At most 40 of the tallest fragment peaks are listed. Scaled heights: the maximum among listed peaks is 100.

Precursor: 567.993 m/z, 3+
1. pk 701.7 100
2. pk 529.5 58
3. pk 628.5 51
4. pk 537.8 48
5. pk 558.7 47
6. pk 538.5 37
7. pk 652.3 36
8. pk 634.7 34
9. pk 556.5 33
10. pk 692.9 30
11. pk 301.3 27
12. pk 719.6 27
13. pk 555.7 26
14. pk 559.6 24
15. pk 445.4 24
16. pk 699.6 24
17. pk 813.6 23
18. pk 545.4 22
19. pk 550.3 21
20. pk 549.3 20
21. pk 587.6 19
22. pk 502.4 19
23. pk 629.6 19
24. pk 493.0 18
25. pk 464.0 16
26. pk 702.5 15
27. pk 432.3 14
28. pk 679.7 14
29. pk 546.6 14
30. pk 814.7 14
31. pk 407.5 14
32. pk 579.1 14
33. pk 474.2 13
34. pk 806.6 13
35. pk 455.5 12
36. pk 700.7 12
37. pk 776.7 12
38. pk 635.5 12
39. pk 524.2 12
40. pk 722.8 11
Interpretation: QAHVGVALLNAVEVPGK
Match probability: 99%
Other possibilities: none close
Elemental formula: C76H128N22O22; Monoisotopic mass: 1700.9574 Da; Share of listed intensity explained: 52%; Bonds covered: 7 of 16; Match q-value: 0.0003; Observed mass: 1700.957 Da
Fragment ions: 301.3 y3; 529.5 y5; 628.5 y6; 699.6 y7; 813.6 y8; 407.5 y8^2+; 464.0 y9^2+; 776.7 b8; 445.4 b9^2+; 502.4 b10^2+; 537.8 b11^2+; 587.6 b12^2+; 652.3 b13^2+; 701.7 b14^2+; 629.6 y6 13C; 700.7 y7 13C; 814.7 y8 13C

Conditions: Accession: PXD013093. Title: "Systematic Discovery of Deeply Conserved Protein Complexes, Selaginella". The sample derives from Selaginella moellendorffii. Sample conditions: run type: fraction series; material: green tissue; extract: native protein extract, size exclusion chromatography; fraction: SEC fraction 04. The protein sample was treated with trypsin for digestion. Recorded on Orbitrap Fusion Lumos. Expect fragment mass errors of up to 0.5 m/z.